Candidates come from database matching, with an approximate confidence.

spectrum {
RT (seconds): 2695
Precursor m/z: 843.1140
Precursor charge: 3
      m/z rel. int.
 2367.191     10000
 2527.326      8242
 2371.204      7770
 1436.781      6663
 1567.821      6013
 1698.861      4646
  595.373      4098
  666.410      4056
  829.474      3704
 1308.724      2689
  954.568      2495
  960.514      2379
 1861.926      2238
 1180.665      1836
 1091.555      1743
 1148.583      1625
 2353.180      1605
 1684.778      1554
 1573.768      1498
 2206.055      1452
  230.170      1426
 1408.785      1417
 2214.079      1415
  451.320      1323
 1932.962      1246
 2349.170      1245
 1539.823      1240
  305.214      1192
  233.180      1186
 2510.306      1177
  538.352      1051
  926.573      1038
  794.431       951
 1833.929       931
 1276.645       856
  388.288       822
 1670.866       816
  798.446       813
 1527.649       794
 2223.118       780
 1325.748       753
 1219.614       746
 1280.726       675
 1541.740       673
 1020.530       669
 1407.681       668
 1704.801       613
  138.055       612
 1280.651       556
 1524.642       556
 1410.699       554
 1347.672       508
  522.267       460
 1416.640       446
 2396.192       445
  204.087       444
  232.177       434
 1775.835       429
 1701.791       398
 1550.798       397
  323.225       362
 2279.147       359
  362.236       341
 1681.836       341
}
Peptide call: [TMTpro]-GC[Carbamidomethyl]K[TMTpro]PEQQMMYAGSK[TMTpro], near certain, 99%
PTMs: a TMTpro tag on the N-terminus, carbamidomethylation on C2, a TMTpro tag on K3 and a TMTpro tag on K14; Chemical formula: C90[13C]21H182N22[15N]6O31S3; Calculated mass: 2526.3215 Da; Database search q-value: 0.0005; Specificity: one end was not made by the enzyme; Residues the ladder does not order: P4-E5
Fragment ions: 451.32: y1 +K[TMTpro], 538.35: y2 +S, 595.37: y3 +G, 666.41: y4 +A, 829.47: y5 +Y, 960.51: y6 +M, 1091.56: y7 +M, 1219.61: y8 +Q, 1347.67: y9 +Q, 1573.77: y11 +PE, 362.24: b1 +[TMTpro]-G, 522.27: b2 +C[Carbamidomethyl], 954.57: b3 +K[TMTpro], 1180.67: b5 +PE, 1308.72: b6 +Q, 1436.78: b7 +Q, 1567.82: b8 +M, 1698.86: b9 +M, 1861.93: b10 +Y, 1932.96: b11 +A, 1550.80: b8-NH3, 1681.84: b9-NH3, 926.57: a3, 1280.73: a6, 1408.79: a7, 1539.82: a8, 1670.87: a9, 1833.93: a10, 2527.33: parent, 305.21: intact tag

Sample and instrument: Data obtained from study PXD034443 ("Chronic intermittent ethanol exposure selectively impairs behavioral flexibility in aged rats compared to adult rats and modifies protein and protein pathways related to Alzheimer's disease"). This sample is of Rattus norvegicus origin. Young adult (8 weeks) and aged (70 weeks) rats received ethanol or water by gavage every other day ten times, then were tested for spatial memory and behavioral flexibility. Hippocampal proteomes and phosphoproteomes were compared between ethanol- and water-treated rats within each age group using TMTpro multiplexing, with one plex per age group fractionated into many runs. Proteins were digested with trypsin. Source instrument: Q Exactive HF.